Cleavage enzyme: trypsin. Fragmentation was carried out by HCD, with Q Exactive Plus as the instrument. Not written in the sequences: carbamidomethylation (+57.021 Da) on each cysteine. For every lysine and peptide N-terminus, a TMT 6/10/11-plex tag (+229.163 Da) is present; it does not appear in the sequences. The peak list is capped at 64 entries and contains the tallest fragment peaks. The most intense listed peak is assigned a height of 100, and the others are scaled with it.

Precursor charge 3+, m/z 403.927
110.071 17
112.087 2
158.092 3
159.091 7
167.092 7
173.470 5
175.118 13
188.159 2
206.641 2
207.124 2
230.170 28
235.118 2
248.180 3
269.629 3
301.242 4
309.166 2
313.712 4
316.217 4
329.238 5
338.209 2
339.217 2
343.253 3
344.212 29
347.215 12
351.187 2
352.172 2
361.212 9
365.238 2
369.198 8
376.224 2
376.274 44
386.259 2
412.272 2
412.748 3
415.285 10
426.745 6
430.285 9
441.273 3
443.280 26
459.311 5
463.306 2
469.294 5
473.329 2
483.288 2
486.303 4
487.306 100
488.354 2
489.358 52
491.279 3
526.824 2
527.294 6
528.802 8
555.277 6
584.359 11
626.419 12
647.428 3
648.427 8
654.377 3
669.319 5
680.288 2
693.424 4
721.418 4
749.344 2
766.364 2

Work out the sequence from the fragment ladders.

With a charge of 3+, the precursor at m/z 403.927 amounts to 1208.759 Da as a neutral molecule.

y series, read from the C-terminus, beginning at water plus a proton (19.018):
y1 376.274: +357.256 = K(+229.16)
y2 489.358: +113.084 = L/I
y3 626.419: +137.061 = H
Difference between MH+ and the last y ion: 583.35 = a gap (residues unknown)

b series | from N-terminus | start H+ (1.007):
b1 329.238: +328.231 = V with the terminal +229.16
b2 430.285: +101.047 = T
b3 487.306: +57.021 = G
b4 584.359: +97.053 = P
b5 721.418: +137.059 = H
Mass difference, last b ion to MH+ minus H2O: 470.34 = a gap that may be K(+229.16) + L/I (this step gives no order)

The sequence assigned to this spectrum is VTGPHLK, and its computed mass is 1208.765 Da. The mass differences alone cannot distinguish L from I.

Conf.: secure
Peaks accounted for:
487.31	b3
489.36	y2
376.27	y1
230.17	tag ion
110.07	Imm-H
626.42	y3
584.36	b4
430.29	b2
361.21	b5^2
469.29	b3-H2O
329.24	b1
459.31	a3
721.42	b5
301.24	a1
313.71	y3^2
693.42	a5
441.27	y6^2
412.27	b2-H2O
235.12	internal PH
207.12	internal PH-CO